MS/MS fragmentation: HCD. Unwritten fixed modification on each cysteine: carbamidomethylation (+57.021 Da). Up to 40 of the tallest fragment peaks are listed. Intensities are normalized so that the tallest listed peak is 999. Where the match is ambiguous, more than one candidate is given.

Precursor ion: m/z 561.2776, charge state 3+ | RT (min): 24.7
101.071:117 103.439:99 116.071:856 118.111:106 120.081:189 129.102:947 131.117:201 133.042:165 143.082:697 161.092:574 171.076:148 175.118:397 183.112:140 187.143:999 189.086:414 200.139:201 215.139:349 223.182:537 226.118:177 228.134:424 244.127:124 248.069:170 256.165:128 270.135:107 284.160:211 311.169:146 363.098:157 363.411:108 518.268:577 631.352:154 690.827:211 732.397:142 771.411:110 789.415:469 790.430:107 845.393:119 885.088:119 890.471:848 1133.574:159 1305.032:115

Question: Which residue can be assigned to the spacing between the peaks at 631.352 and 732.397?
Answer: Observed difference: 101.045. Matching residue: threonine (T). Residue mass: 101.048.

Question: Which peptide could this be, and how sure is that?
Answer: STICSDKTGTLTQNR (99%)

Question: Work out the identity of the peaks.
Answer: 101.071 = Q immonium; 133.042 = C(cam) immonium; 161.092 = a2; 171.076 = b2-H2O; 175.118 = y1; 189.086 = b2; 284.160 = b3-H2O; 363.098 = int. CSD; 518.268 = y4; 631.352 = y5; 690.827 = y12++; 732.397 = y6; 771.411 = y7-H2O; 789.415 = y7; 890.471 = y8; 1133.574 = y10

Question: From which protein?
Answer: Sodium/potassium-transporting ATPase subunit alpha-1 (ATP1A1, P05023), residues 371 to 385; the same sequence is also encoded elsewhere (other genes: 3).

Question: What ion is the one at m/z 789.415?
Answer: The signal at m/z 789.415 is annotated y7: the last 7 residues (GTLTQNR), charge 1+.

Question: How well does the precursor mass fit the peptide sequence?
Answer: The expected m/z is 561.2773, making the error +0.5 ppm.